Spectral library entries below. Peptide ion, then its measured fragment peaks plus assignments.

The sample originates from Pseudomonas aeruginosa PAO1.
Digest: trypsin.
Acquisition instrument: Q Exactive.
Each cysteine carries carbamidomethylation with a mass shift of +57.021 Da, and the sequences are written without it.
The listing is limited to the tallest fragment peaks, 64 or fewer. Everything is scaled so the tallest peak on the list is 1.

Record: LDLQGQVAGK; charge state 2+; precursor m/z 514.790
{559.32, 1.00} = y6+
{229.12, 0.52} = b2+
{201.12, 0.46} = a2+
{275.17, 0.42} = y3+
{670.35, 0.36} = y7-NH3+
{687.38, 0.32} = y7+
{800.46, 0.30} = y8+
{204.13, 0.29} = y2+
{405.21, 0.28}
{374.24, 0.28} = y4+
{183.11, 0.25}
{915.49, 0.21} = y9+
{242.15, 0.19} = LQ internal
{186.09, 0.19} = QG internal
{175.12, 0.17}
{518.30, 0.15}
{297.12, 0.15}
{285.16, 0.15} = GQV internal
{420.29, 0.13}
{615.34, 0.12}
{396.19, 0.11}
{308.18, 0.11}
{839.56, 0.10}
{669.36, 0.10}
{314.15, 0.09} = QGQ internal
{824.37, 0.08}
{356.19, 0.08} = GQVA internal
{183.15, 0.05}
{225.12, 0.05}
{157.13, 0.05}
{296.20, 0.05}
{186.12, 0.05} = y2-H2O+
{485.27, 0.04} = y5-NH3+
{181.10, 0.04}
{341.22, 0.04}
{342.20, 0.04} = b3+
{671.48, 0.04}
{368.19, 0.04}
{228.14, 0.04} = QV internal
{240.13, 0.04}
{189.09, 0.04}
{158.09, 0.04} = QG-CO internal
{169.10, 0.04}
{452.29, 0.04}
{357.18, 0.03} = DLQ internal
{171.11, 0.03} = VA internal
{806.37, 0.03}
{383.22, 0.03}
{335.19, 0.03}
{413.21, 0.03} = QGQV internal
{296.13, 0.03}
{898.47, 0.03}
{359.23, 0.03}
{201.14, 0.03}
{391.17, 0.03}
{400.74, 0.03} = y8++
{197.13, 0.03}
{299.17, 0.03} = LQG internal
{161.09, 0.03}
{496.25, 0.03}
{262.15, 0.03}
{339.17, 0.02}
{288.20, 0.02}
{328.19, 0.02}
How sure: 0.99